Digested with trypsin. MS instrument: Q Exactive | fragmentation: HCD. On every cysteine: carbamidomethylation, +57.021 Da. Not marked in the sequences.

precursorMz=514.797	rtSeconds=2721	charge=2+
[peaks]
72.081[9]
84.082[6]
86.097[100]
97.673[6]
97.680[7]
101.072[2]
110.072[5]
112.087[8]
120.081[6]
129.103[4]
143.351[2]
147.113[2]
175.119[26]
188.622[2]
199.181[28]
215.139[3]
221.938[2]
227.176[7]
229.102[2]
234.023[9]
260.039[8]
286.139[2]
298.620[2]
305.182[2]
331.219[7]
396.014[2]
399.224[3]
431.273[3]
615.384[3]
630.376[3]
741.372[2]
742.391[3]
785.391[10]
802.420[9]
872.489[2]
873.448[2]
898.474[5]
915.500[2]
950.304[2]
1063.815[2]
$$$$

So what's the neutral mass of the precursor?
Multiplying (m/z − 1.00728) by 2 gives a neutral mass of 1027.579 Da.

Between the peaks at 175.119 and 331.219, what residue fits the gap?
The gap equals 156.100 and corresponds to arginine (R), which has a residue mass of 156.101.

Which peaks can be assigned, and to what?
{"y1": 175.12, "y2": 331.22, "y5": 630.38, "y7": 802.42, "y8": 915.50, "b2": 227.18, "b4": 399.22, "y7-NH3": 785.39, "y8-NH3": 898.47, "a2": 199.18, "int(LGD)": 286.14, "imm(V)": 72.08, "imm(L/I)": 86.10, "imm(R-NH3)": 112.09}

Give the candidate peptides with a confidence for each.
ILGDVAERR
Est. probability: 99%

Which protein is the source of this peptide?
Uncharacterized protein (LtaPh_1310700, A0A640KGW1, Leishmania tarentolae), residues 115 to 123.

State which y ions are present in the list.
y1, y2, y5, y7 and y8.

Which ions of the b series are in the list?
b2 and b4.

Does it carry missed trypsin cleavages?
1 in total, after R8.